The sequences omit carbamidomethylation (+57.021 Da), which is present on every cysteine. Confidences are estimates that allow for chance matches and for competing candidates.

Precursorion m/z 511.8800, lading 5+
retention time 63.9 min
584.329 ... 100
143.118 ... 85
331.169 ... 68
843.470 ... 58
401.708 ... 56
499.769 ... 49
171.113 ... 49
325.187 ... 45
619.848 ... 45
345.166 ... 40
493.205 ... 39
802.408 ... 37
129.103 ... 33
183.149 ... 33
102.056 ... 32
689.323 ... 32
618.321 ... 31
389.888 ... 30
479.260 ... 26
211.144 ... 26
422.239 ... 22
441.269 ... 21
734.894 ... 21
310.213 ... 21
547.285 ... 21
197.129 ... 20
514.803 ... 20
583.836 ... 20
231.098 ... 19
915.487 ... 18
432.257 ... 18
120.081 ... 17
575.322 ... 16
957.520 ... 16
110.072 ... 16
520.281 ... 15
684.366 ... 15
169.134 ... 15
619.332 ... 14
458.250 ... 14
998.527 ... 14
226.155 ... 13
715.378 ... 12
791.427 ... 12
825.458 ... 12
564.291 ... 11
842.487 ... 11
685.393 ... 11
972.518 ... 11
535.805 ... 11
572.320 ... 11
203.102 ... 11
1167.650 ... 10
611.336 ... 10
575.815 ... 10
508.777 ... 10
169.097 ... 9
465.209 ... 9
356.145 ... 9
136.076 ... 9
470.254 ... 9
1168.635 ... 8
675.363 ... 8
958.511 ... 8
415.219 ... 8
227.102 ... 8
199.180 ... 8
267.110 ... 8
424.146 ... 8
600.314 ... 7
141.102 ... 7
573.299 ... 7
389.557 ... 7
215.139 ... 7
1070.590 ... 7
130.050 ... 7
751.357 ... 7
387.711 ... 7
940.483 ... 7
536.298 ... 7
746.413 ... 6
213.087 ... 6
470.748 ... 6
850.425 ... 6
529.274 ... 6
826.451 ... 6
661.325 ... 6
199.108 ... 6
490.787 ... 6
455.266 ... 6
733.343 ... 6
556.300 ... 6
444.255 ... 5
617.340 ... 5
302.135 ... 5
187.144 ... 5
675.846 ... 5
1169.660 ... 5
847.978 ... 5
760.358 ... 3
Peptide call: VAPEEHPTLLTEAPLNPKAN(deam)REK (prob. 90%)
PTMs: deamidation on N20
Explained intensity: 61%
Bond coverage: 15 of 22
Observed mass: 2554.364 Da
Interpreted peaks: 102.056 (imm E); 110.072 (imm H); 129.103 (y1-H2O); 141.102 (AP-CO internal); 143.118 (a2); 169.097 (AP internal); 171.113 (b2); 183.149 (PL-CO internal); 187.144 (TL-CO internal); 197.129 (TL-H2O internal); 199.108 (PT internal); 203.102 (TE-CO internal); 211.144 (PL internal); 213.087 (TE-H2O internal); 215.139 (TL internal); 226.155 (PK internal); 227.102 (PE internal); 231.098 (TE internal); 267.110 (EH internal); 302.135 (TEA internal); 325.187 (PLN internal); 356.145 (PEE internal); 389.888 (y10 3+); 415.219 (LTEA internal); 422.239 (y7 2+); 432.257 (y3); 465.209 (EHPT internal); 470.254 (y8-H2O 2+); 470.748 (y8-NH3 2+); 479.260 (y8 2+); 493.205 (PEEH internal); 529.274 (y4-H2O); 535.805 (y9 2+); 547.285 (y4); 575.322 (y10-H2O 2+); 575.815 (y10-NH3 2+); 584.329 (y10 2+); 600.314 (y5-H2O); 611.336 (y11-NH3 2+); 618.321 (y5); 619.848 (y11 2+); 675.363 (y12-H2O 2+); 684.366 (y12 2+); 734.894 (y13 2+); 746.413 (y6); 760.358 (b7); 791.427 (y14 2+); 825.458 (y7-H2O); 826.451 (y7-NH3); 843.470 (y7); 847.978 (y15 2+); 940.483 (y8-NH3); 957.520 (y8); 1070.590 (y9); 1167.650 (y10)

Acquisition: Sample species: Homo sapiens. The study maps proteome changes in primary human peripheral blood mononuclear cells after inflammatory stimulation and after additional treatment with the anti-inflammatory drug dexamethasone. This dataset holds only the cytoplasmic protein fractions of stimulated, dexamethasone-treated cells from three donors, each measured in several runs. Sample details: material: peripheral blood mononuclear cells; treatment: inflammatory stimulation plus dexamethasone; extract: cytoplasmic proteins. Digestion enzyme: trypsin. Fragmentation was carried out by HCD.